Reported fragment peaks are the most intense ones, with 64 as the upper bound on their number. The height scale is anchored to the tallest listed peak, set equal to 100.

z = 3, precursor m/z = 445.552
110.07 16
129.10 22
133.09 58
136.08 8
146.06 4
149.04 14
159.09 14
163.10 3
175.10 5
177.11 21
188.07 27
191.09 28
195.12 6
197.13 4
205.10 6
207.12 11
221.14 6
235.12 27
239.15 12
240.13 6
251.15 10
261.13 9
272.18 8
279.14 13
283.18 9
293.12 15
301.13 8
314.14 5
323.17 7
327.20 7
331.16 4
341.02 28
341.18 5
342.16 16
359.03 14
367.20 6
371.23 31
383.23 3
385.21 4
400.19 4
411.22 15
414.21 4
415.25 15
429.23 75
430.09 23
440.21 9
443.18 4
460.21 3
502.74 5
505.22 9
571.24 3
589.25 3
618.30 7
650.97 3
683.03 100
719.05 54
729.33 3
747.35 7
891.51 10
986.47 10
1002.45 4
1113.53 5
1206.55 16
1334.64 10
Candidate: KSDEKEIYHW
ID confidence: 99%
Next best: nothing close
Intensity explained: 16%
Bonds covered: 8 of 9
From protein: DmX-like protein 2 (DMXL2, Q8TDJ6)
Residues the ladder does not order: S2-D3
Fragment ions:
110.07 16 immonium H
129.10 22 none
133.09 58 none
136.08 8 immonium Y
146.06 4 none
149.04 14 none
159.09 14 immonium W
163.10 3 none
175.10 5 none
177.11 21 none
188.07 27 none
191.09 28 none
195.12 6 none
197.13 4 none
205.10 6 y1
207.12 11 none
221.14 6 none
235.12 27 none
239.15 12 none
240.13 6 none
251.15 10 none
261.13 9 none
272.18 8 none
279.14 13 none
283.18 9 none
293.12 15 none
301.13 8 none
314.14 5 b3-NH3
323.17 7 none
327.20 7 none
331.16 4 b3
341.02 28 none
341.18 5 none
342.16 16 y2
359.03 14 none
367.20 6 none
371.23 31 none
383.23 3 none
385.21 4 none
400.19 4 none
411.22 15 none
414.21 4 none
415.25 15 none
429.23 75 none
430.09 23 none
440.21 9 none
443.18 4 b4-NH3
460.21 3 b4
502.74 5 y7²⁺
505.22 9 y3
571.24 3 none
589.25 3 none
618.30 7 y4
650.97 3 none
683.03 100 none
719.05 54 none
729.33 3 y5-H2O
747.35 7 y5
891.51 10 none
986.47 10 y7-H2O
1002.45 4 none
1113.53 5 b9-NH3
1206.55 16 y9
1334.64 10 precursor

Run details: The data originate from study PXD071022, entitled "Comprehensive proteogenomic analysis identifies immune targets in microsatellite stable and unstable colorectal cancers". Organism of origin: Homo sapiens. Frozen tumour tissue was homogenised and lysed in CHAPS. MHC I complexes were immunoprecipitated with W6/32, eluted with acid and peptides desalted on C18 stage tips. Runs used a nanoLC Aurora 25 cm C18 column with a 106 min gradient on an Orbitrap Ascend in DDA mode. No protease was used to prepare these peptides. Instrument | Orbitrap Ascend.